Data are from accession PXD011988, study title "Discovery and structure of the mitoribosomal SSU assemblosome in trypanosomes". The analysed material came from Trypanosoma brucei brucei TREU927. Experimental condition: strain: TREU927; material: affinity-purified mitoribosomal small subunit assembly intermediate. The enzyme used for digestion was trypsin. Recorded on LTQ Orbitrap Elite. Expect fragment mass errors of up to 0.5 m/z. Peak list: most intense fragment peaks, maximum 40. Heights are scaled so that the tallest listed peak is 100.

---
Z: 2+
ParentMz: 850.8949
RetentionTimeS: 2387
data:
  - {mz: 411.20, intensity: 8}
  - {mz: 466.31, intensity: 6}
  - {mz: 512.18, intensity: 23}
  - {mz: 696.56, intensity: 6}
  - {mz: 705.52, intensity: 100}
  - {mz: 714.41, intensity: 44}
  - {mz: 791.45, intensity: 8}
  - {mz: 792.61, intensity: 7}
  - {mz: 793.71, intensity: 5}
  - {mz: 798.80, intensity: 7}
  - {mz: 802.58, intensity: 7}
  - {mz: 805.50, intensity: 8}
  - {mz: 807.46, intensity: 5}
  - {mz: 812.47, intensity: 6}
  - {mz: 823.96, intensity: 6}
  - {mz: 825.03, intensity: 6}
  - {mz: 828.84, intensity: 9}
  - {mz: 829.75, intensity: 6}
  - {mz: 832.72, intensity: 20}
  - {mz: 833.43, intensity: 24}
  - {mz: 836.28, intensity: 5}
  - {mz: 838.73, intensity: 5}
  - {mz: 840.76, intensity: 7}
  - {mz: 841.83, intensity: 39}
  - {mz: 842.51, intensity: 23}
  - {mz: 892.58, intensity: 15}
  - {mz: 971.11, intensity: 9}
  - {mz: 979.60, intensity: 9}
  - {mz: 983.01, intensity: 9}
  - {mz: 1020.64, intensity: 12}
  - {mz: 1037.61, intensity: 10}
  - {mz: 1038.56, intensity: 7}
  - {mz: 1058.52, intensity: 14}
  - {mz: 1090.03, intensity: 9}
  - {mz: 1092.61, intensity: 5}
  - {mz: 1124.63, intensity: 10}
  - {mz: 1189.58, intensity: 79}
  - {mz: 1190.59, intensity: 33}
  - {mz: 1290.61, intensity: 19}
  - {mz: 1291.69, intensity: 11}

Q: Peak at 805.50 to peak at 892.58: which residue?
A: The residue matching the gap of 87.08 is serine (S), residue mass 87.03.

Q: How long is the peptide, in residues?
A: The peptide is 14 residues long.

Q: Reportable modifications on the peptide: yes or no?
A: Nope.

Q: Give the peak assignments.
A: 805.50 y6, 892.58 y7 +S, 979.60 y8 +S, 1092.61 y9 +L, 1189.58 y10 +P, 1290.61 y11 +T, 714.41 y12^2 +H, 807.46 y13^2 +W, 411.20 b3 +SWH, 512.18 b4 +T, 705.52 y12-H2O^2, 791.45 b7-H2O, 841.83 precursor-H2O^2, 1190.59 y10 M+1, 1291.69 y11 M+1

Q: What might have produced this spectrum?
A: SWHTPLSSPSMWER
Estimated probability: 99%